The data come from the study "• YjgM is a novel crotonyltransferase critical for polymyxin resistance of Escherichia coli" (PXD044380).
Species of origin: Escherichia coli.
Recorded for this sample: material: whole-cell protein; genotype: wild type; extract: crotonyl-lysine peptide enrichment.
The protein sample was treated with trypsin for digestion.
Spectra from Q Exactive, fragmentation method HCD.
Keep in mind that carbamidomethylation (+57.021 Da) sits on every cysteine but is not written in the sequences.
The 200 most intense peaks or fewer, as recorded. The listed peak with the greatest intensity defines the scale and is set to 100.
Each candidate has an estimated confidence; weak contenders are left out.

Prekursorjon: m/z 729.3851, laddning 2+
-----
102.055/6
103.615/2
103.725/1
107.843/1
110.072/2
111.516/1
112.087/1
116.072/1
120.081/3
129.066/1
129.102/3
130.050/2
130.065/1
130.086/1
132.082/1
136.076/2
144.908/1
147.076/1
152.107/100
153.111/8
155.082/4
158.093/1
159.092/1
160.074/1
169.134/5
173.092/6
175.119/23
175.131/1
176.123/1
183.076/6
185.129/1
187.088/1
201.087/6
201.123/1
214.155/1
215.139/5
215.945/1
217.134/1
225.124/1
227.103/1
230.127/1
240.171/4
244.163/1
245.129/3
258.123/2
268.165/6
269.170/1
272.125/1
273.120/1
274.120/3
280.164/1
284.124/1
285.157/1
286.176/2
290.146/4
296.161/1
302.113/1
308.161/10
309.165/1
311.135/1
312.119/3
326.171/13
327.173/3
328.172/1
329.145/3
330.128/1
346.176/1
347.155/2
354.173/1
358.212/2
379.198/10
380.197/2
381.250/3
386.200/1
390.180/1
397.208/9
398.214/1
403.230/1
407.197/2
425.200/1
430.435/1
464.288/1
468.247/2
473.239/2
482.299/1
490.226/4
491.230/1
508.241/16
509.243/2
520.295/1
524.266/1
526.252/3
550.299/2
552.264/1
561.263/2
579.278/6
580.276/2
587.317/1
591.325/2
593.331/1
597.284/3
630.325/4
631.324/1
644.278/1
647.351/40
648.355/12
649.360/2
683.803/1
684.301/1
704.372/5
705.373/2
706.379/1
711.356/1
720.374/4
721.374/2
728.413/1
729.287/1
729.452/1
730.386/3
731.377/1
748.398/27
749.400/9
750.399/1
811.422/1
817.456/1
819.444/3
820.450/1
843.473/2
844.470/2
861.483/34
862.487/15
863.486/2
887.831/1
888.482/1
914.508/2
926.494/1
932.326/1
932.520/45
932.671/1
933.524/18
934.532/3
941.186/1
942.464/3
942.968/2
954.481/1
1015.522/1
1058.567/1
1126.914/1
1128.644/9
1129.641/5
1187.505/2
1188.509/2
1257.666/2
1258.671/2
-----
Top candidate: EAEK[Crotonyl]ALTPFIDR (secure, 99%)
Monoisotopic mass: 1456.7562 Da
Error: -0.4 ppm
Share of listed intensity explained: 64%
Bond coverage: 10 of 11
Protein: Chaperone protein HtpG (htpG, P0A6Z5)
Residues: 503-514
Taxon: Escherichia coli
Measured neutral mass: 1456.756 Da
Stretches of unproven order: E1-A2
Ions assigned: 102.055 a(1); 112.087 Imm-R-NH3; 120.081 Imm-F; 158.093 y(1)-NH3; 173.092 a(2); 175.119 y(1); 176.123 y(1) isotope; 183.076 b(2)-H2O; 185.129 internal AL; 201.087 b(2); 215.139 internal LT; 217.134 internal PF-CO; 240.171 internal K[Crotonyl]A-CO; 245.129 internal PF; 268.165 internal K[Crotonyl]A; 269.170 internal K[Crotonyl]A isotope; 273.120 y(2)-NH3; 286.176 internal ALT; 290.146 y(2); 308.161 internal EK[Crotonyl]-H2O; 309.165 internal EK[Crotonyl]-H2O isotope; 312.119 b(3)-H2O; 326.171 internal EK[Crotonyl]; 327.173 internal EK[Crotonyl] isotope; 330.128 b(3); 346.176 internal TPF; 358.212 internal PFI; 381.250 internal K[Crotonyl]AL; 386.200 y(3)-NH3; 397.208 b(7)-H2O 2+; 403.230 y(3); 468.247 internal AEK[Crotonyl]A; 473.239 internal PFID; 482.299 internal K[Crotonyl]ALT; 508.241 b(4)-H2O; 509.243 b(4)-H2O isotope; 526.252 b(4); 550.299 y(4); 579.278 b(5)-H2O; 580.276 b(5)-H2O isotope; 597.284 b(5); 630.325 y(5)-NH3; 631.324 y(5)-NH3 isotope; 647.351 y(5); 648.355 y(5) isotope; 649.360 y(5) 2nd isotope; 720.374 precursor-H2O 2+; 731.377 y(6)-NH3; 748.398 y(6); 749.400 y(6) isotope; 750.399 y(6) 2nd isotope; 811.422 b(7); 843.473 y(7)-H2O; 844.470 y(7)-H2O isotope; 861.483 y(7); 862.487 y(7) isotope; 863.486 y(7) 2nd isotope; 914.508 y(8)-H2O; 932.520 y(8); 933.524 y(8) isotope; 934.532 y(8) 2nd isotope; 1128.644 y(9); 1129.641 y(9) isotope